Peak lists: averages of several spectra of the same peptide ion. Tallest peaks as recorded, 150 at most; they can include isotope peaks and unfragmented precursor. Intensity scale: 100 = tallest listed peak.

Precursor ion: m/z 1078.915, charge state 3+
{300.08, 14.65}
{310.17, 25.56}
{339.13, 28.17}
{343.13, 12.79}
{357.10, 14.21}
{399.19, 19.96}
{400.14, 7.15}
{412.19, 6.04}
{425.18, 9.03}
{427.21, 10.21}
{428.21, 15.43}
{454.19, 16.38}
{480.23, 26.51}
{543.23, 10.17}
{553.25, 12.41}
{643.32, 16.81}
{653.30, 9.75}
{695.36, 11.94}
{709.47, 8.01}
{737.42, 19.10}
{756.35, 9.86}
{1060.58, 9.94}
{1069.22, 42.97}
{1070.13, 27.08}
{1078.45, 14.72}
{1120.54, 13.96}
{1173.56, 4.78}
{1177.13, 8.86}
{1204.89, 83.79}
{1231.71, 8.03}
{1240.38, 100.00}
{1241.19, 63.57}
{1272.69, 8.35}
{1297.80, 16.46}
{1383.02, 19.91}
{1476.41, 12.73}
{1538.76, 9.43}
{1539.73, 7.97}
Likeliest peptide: AVLDAATIAGLTPLQ(+0.98)LFHETTATALAYGIYK 0.90
Formula: C150H236N34O45 | Calculated monoisotopic mass: 3233.7224 Da | Bonds covered: 12 of 30 | Residues the ladder does not order: A1-L3, A6-I8, A9-L11, P13-F17, H18-E19, T20-A24, L25-A26, G28-I29, Y30-K31
What each peak is:
- 310.17: y2+
- 399.19: b4+
- 400.14: b4+ M+1
- 480.23: y4+
- 643.32: y5+
- 737.42: b8-H2O+
- 1060.58: y19-H2O++
- 1069.22: y19++
- 1120.54: y20++
- 1204.89: b24++
- 1231.71: y23-H2O++
- 1240.38: y23++
- 1272.69: y12+
- 1383.02: y26++
- 1476.41: y28++
- 1538.76: y14+
- 1539.73: y14+ M+1

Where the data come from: The material is from Zea mays. Fragmented by HCD. MS2 resolution: low (0.5 m/z tolerance).